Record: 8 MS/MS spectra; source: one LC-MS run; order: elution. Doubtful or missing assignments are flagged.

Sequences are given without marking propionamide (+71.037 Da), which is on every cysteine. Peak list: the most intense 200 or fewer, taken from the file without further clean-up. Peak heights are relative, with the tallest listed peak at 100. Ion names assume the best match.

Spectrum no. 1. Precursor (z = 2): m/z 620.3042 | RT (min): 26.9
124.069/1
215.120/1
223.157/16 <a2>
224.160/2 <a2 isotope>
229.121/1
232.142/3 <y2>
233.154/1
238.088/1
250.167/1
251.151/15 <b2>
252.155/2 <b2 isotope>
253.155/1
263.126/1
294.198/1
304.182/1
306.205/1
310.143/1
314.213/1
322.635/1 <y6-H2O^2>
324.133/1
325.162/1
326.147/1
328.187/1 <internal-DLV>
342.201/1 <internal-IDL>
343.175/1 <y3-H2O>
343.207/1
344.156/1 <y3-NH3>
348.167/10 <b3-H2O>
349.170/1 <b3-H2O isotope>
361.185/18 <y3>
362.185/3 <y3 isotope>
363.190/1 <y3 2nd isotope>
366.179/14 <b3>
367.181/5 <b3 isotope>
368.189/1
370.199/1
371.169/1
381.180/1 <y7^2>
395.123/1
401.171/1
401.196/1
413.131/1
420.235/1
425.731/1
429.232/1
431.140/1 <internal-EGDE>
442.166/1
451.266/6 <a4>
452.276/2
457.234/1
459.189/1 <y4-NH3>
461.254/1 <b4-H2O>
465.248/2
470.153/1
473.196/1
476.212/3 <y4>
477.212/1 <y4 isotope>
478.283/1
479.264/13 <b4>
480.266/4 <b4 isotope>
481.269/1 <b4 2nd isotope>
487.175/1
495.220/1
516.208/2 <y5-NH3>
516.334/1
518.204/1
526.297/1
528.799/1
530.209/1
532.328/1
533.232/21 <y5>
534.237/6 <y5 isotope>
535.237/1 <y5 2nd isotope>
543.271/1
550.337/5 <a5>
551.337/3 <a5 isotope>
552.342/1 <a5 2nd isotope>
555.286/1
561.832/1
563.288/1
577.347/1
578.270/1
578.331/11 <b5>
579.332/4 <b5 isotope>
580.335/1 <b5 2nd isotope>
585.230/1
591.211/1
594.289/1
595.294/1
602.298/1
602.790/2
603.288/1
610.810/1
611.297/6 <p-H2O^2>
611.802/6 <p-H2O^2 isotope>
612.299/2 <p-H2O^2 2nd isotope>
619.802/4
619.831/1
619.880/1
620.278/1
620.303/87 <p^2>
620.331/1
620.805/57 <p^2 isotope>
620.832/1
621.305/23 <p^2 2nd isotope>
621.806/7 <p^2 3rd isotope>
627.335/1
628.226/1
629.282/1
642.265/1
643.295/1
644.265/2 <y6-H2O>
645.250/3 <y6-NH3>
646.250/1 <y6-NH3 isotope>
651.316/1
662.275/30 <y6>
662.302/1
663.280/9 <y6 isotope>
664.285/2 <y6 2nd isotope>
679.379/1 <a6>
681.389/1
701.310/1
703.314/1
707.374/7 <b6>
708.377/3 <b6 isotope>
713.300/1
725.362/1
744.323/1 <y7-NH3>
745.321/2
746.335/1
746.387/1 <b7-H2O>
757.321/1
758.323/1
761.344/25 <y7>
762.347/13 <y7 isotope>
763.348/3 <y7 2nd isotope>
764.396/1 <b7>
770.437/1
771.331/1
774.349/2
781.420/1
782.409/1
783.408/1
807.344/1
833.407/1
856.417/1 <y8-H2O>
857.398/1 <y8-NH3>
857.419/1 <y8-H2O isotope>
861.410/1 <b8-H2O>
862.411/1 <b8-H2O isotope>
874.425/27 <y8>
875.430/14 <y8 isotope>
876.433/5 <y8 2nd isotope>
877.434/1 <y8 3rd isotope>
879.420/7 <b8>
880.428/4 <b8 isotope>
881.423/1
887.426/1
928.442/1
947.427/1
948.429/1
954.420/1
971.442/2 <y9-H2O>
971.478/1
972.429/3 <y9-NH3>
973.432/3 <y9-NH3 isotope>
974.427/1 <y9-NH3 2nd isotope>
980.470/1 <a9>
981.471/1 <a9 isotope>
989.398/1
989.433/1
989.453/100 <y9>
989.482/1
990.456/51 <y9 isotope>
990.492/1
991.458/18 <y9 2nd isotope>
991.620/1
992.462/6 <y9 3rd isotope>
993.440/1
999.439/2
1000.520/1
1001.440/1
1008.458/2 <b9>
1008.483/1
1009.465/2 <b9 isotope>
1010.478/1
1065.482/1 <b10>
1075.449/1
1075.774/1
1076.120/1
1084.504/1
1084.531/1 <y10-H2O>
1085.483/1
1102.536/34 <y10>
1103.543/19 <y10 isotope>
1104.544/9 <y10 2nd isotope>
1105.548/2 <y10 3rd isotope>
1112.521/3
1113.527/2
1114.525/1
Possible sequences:
- HIDLVEGDEGR, probability 99%
Modifications: none | Explained intensity: 91% | Residues the ladder does not order: none

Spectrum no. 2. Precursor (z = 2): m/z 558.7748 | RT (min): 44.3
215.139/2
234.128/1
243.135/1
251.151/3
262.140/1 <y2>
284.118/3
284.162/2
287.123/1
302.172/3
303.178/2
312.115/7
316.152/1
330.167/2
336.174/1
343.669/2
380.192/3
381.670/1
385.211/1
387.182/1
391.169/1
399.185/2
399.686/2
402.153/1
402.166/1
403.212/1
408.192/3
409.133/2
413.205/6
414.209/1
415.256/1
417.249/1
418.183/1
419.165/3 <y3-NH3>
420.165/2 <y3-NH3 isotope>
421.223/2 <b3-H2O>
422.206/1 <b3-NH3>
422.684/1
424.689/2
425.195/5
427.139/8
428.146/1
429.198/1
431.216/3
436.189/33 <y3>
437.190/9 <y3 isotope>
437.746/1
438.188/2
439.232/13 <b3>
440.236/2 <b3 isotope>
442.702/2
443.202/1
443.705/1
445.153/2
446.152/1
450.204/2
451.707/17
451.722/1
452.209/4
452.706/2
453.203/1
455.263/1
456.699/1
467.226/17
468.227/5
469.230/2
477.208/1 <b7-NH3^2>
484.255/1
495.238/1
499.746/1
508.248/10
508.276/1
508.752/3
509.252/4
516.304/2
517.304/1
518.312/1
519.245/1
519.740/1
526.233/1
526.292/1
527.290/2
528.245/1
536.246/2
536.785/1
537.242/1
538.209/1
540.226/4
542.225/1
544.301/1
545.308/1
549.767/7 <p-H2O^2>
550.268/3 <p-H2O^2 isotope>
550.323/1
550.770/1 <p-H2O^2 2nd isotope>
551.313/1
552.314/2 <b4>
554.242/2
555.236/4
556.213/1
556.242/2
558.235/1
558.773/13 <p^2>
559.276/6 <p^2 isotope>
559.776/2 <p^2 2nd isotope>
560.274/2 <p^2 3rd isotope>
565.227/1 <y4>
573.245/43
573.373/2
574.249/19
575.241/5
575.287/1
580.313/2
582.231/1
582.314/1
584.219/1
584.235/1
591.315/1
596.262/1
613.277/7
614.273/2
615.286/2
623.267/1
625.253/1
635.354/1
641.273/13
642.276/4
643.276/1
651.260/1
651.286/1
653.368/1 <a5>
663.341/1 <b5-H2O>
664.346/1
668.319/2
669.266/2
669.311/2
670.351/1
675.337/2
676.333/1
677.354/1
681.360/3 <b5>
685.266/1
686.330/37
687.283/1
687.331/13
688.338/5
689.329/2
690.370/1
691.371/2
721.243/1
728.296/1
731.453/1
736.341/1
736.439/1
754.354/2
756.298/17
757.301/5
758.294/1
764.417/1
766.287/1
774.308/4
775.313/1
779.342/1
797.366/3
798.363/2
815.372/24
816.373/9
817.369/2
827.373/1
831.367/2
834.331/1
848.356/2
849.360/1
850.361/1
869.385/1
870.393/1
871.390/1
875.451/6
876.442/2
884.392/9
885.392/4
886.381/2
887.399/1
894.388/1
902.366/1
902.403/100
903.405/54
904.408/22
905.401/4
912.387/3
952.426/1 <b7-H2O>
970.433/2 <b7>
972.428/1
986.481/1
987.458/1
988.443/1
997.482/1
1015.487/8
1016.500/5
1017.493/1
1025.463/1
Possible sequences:
- FYKIECDK, probability 75%
- none of these, probability 25%

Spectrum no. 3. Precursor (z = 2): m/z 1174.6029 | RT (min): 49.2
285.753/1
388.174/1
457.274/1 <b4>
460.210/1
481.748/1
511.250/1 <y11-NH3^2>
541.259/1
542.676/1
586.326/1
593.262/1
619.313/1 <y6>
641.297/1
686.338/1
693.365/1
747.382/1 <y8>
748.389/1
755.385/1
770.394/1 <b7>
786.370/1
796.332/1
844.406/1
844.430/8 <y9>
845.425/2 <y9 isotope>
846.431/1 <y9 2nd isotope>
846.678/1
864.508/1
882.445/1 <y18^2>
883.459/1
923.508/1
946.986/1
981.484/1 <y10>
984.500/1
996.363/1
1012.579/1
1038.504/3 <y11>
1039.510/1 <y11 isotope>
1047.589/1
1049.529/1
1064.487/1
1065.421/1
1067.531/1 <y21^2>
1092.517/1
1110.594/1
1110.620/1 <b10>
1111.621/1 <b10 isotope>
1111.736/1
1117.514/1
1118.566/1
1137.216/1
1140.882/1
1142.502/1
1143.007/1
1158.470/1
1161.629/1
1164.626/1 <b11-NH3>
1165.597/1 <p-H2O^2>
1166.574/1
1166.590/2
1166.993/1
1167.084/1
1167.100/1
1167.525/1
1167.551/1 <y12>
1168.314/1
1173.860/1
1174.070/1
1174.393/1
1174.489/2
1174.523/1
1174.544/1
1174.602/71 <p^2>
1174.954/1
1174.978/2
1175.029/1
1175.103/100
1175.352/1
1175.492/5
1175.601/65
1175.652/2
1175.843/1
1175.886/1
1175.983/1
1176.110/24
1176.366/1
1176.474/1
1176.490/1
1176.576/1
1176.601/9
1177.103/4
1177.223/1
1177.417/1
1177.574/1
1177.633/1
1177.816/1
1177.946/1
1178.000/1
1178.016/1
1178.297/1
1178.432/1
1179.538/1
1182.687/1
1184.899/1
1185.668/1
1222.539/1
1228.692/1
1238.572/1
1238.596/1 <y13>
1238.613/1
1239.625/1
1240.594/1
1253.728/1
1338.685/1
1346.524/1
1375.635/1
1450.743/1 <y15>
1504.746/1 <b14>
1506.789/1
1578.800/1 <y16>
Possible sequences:
- LTLEQGQQLVAEGHPGASQASAR, probability 99%
Modifications: none | Explained intensity: 27% | Residues the ladder does not order: L1-T2, L3-E4, G6-Q7, L9-V10, G16-A17, S18-R23

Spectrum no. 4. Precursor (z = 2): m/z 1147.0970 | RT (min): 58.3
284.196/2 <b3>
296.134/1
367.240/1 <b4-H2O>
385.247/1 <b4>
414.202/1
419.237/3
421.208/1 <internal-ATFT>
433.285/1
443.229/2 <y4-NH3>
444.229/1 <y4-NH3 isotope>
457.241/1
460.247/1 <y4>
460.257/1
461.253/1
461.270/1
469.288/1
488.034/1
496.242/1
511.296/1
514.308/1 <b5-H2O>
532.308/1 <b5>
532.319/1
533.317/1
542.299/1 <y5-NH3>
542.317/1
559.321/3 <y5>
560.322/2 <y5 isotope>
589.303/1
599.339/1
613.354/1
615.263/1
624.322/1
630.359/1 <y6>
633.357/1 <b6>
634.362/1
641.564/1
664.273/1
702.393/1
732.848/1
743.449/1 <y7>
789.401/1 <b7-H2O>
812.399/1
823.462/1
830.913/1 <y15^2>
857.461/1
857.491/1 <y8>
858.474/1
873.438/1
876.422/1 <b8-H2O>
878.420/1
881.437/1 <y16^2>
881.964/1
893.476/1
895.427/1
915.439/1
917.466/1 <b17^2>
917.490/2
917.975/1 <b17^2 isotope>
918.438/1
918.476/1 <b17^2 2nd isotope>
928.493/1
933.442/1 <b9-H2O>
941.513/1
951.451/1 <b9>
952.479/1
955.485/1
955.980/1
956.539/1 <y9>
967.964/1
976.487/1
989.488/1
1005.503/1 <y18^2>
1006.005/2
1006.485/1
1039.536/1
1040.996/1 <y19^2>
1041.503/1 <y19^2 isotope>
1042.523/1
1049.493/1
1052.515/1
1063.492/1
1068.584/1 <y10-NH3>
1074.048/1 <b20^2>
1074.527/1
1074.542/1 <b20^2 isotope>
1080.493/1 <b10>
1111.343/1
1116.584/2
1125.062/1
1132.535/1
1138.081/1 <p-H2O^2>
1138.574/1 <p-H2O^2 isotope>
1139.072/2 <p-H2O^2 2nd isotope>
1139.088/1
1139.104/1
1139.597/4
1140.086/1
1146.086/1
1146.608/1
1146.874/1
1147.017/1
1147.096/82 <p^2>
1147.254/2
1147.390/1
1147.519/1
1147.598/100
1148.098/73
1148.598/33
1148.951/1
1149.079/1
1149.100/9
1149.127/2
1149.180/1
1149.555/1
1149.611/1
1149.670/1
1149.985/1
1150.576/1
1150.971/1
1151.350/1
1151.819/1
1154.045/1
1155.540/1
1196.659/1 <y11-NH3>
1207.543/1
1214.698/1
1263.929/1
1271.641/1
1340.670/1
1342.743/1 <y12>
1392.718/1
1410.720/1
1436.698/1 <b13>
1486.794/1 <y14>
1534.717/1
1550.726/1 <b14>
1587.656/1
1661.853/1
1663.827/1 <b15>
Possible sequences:
- VIATFTCSGEKEVNLAVQNAK, probability 99%
Modifications: only the fixed ones | Explained intensity: 29% | Residues the ladder does not order: V1-I2, S8-G9, K11-E12, Q18-A20

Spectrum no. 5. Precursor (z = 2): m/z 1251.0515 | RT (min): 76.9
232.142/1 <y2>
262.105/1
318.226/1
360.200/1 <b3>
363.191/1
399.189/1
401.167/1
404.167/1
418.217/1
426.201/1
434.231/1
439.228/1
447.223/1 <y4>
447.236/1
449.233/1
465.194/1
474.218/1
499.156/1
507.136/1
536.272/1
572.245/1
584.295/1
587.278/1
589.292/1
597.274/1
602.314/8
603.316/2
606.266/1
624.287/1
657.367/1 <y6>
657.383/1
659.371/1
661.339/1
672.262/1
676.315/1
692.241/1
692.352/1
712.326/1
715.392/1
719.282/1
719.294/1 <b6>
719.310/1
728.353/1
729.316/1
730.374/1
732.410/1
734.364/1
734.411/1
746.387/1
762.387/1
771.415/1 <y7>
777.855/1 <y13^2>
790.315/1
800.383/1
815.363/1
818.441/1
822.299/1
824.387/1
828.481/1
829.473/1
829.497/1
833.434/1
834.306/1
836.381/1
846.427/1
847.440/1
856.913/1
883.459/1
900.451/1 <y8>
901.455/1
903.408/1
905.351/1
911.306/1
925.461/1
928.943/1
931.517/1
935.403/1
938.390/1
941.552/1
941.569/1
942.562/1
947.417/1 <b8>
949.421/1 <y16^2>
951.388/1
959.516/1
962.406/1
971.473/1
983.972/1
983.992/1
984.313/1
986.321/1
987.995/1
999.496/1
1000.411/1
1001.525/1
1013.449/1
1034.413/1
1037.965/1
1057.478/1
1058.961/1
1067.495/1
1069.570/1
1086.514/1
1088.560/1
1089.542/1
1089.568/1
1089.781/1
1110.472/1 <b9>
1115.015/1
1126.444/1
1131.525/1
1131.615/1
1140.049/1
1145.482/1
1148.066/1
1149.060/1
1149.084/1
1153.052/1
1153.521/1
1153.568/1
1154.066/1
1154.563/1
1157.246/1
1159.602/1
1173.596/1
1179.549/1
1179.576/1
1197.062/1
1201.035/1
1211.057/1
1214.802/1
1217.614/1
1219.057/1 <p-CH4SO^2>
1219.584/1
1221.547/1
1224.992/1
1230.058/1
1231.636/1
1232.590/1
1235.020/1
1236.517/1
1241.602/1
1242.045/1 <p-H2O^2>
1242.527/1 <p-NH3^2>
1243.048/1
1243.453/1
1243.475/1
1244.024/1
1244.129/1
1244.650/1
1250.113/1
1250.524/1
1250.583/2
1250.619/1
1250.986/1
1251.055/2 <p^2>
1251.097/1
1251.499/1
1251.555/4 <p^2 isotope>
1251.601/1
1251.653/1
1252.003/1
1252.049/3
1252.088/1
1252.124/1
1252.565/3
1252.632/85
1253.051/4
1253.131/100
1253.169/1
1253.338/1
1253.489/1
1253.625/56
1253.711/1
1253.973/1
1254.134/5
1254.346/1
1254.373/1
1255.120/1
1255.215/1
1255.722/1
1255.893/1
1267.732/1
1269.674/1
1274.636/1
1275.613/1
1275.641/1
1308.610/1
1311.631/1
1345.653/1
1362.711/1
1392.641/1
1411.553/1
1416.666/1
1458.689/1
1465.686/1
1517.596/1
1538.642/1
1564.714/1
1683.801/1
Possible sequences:
- VLM(+15.99)EDDDLYSCMVENPISQGR, probability 90%
Modifications: oxidation on M3 | Explained intensity: 4% | Residues the ladder does not order: V1-M3, E4-D5, D7-L8, S10-V13, P16-I17, S18-Q19, G20-R21

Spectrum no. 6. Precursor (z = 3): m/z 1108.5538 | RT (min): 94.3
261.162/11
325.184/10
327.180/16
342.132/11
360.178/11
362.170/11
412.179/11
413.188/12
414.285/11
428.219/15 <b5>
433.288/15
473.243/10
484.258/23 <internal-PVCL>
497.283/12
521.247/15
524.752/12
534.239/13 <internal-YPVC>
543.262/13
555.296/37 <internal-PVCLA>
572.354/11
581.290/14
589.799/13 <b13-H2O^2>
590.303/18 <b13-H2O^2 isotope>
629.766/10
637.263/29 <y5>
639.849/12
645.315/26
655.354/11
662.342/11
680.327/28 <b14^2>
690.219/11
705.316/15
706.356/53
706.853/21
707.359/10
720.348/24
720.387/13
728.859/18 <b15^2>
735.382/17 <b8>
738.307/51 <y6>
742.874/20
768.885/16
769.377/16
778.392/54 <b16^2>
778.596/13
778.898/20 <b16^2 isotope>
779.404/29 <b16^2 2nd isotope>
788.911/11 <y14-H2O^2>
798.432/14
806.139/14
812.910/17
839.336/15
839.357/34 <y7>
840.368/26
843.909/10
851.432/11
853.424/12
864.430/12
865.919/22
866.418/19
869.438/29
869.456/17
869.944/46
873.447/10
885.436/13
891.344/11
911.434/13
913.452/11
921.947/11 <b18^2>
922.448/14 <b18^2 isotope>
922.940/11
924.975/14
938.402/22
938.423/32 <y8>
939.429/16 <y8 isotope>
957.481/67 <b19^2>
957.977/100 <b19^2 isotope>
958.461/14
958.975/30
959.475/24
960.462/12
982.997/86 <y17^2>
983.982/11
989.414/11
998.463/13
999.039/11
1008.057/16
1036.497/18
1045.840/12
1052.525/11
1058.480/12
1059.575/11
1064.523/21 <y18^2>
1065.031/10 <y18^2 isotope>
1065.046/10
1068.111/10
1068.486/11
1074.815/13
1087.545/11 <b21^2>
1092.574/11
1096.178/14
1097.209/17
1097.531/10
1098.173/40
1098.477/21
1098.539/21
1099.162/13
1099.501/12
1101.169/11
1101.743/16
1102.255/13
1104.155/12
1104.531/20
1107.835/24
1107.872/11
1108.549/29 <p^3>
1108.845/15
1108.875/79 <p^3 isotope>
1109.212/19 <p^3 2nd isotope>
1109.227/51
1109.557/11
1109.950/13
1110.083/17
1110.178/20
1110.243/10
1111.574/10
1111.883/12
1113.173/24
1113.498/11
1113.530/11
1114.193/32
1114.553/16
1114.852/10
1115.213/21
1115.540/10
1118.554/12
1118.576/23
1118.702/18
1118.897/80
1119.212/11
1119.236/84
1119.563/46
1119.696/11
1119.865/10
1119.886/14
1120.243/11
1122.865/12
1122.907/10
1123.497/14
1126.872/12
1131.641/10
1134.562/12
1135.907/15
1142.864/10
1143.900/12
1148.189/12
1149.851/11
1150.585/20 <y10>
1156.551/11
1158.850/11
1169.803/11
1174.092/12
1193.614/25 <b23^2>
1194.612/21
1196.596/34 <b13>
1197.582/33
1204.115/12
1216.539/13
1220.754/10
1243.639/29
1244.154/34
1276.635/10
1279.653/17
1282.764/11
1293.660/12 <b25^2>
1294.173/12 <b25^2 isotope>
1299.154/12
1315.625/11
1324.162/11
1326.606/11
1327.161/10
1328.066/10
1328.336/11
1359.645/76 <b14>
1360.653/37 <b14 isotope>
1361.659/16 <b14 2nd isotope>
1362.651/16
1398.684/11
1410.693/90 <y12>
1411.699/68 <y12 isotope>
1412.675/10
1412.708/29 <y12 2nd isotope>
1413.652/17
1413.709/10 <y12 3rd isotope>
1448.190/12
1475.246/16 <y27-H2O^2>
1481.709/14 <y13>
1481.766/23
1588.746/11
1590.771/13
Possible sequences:
- ATPSAGHLSSSSIYPVCLAPYLVVTTCSDNK, probability 90%
Modifications: only the fixed ones | Explained intensity: 35% | Residues the ladder does not order: A1-A5, G6-L8, S9-I13, C17-L18, P20-Y21, L22-V23, C27-K31

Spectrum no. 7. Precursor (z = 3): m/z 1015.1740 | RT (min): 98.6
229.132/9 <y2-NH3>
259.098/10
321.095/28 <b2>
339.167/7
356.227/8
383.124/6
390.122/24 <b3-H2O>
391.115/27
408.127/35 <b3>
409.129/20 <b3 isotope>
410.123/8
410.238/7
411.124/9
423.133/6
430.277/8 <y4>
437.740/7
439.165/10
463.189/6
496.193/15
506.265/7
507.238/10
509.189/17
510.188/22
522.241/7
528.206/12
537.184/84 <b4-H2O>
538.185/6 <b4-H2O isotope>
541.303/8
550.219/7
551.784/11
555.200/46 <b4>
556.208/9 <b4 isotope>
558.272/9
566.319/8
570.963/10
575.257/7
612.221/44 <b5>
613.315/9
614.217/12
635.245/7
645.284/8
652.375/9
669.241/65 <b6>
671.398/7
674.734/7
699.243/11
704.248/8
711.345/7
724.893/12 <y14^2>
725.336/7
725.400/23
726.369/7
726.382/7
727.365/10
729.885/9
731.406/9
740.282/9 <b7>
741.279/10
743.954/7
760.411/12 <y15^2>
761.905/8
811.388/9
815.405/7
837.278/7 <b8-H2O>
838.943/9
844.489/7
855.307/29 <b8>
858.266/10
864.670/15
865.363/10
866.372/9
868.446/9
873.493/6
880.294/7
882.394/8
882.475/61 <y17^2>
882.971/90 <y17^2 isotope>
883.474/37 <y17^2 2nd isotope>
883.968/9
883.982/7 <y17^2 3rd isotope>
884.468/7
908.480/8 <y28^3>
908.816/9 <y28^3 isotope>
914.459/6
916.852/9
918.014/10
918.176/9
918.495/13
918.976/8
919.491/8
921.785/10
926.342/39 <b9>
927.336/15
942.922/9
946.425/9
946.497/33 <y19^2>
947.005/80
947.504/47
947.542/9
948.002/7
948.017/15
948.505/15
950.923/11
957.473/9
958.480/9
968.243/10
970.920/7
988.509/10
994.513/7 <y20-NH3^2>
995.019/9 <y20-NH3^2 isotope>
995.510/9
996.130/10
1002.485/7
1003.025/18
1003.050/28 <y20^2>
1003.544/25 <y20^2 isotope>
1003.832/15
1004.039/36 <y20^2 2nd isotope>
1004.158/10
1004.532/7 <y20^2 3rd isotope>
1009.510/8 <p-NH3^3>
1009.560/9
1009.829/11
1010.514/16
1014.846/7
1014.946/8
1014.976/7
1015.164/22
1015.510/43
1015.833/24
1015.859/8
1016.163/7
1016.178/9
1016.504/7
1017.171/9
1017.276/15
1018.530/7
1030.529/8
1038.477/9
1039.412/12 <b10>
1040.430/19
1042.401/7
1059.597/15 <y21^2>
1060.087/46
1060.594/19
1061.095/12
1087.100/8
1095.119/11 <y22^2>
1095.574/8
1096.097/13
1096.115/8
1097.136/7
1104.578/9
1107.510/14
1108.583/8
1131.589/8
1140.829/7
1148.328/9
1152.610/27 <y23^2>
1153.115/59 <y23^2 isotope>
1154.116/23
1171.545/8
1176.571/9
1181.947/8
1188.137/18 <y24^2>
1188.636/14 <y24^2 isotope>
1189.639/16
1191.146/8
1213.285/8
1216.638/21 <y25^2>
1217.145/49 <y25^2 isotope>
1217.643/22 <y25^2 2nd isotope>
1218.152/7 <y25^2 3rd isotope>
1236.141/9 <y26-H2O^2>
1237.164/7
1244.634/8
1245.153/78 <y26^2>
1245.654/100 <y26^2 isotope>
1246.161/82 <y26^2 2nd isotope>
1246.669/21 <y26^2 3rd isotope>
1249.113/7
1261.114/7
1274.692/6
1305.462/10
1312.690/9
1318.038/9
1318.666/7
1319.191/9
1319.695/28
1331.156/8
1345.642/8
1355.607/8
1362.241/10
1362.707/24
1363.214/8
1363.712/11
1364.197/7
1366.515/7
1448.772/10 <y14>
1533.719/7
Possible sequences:
- (+42.01)-M(+15.99)MSFGGADALLGAPFAPLHGGGSLHYALAR, probability 50%
- (+42.01)-MM(+15.99)SFGGADALLGAPFAPLHGGGSLHYALAR, probability 40%
The site of the modification is ambiguous.

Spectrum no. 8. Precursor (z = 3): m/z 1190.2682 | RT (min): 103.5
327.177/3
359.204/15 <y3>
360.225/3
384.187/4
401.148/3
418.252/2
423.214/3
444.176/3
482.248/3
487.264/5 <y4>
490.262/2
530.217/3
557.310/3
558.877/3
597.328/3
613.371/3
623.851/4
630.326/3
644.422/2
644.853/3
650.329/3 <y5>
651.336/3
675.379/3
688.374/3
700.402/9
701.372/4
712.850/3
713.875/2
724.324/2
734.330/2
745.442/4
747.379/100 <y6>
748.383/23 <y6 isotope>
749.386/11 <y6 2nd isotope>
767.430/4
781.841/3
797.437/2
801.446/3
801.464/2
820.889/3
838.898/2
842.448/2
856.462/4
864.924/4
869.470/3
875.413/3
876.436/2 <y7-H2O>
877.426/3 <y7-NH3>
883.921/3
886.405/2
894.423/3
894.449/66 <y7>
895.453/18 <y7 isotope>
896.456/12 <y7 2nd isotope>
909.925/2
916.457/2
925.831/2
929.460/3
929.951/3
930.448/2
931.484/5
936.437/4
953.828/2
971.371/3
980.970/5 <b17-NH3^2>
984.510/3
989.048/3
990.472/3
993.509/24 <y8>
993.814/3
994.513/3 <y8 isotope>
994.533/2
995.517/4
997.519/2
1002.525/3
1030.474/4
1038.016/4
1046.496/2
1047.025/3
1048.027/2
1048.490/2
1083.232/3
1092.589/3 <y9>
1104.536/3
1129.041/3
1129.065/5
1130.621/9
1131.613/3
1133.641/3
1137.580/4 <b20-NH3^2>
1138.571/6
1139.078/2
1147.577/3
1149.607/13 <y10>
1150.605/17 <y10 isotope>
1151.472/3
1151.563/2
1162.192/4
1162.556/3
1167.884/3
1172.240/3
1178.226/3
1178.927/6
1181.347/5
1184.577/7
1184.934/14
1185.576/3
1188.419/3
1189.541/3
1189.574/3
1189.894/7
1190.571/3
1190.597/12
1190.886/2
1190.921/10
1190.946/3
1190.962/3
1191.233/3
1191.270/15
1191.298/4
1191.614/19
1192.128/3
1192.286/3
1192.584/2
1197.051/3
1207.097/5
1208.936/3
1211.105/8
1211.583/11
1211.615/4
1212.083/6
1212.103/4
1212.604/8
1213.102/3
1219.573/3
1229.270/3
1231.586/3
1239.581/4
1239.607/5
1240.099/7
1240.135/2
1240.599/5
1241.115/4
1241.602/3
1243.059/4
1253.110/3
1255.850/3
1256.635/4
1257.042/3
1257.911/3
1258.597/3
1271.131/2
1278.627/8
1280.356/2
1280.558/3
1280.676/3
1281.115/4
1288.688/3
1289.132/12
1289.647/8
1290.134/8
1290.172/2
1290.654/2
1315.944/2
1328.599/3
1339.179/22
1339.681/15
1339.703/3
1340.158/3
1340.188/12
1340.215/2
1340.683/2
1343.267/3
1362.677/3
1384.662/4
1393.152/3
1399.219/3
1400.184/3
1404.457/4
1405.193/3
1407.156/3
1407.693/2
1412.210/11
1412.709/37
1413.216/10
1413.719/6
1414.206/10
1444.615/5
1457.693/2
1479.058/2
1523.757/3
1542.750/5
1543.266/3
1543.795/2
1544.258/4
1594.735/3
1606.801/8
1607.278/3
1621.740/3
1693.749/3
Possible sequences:
- YRCELINGIEDESVALTLSLEGVVFPYQPSR, probability 90%
Modifications: only the fixed ones | Explained intensity: 30% | Residues the ladder does not order: Y1-E21, P29-R31

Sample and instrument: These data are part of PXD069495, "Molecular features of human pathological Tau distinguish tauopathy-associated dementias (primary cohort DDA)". Sample species: Homo sapiens. The sample: material: cerebral cortex; clinical group: Alzheimer disease; extract: sarkosyl-insoluble fraction. Digestion protease: trypsin. Data were collected on timsTOF Pro.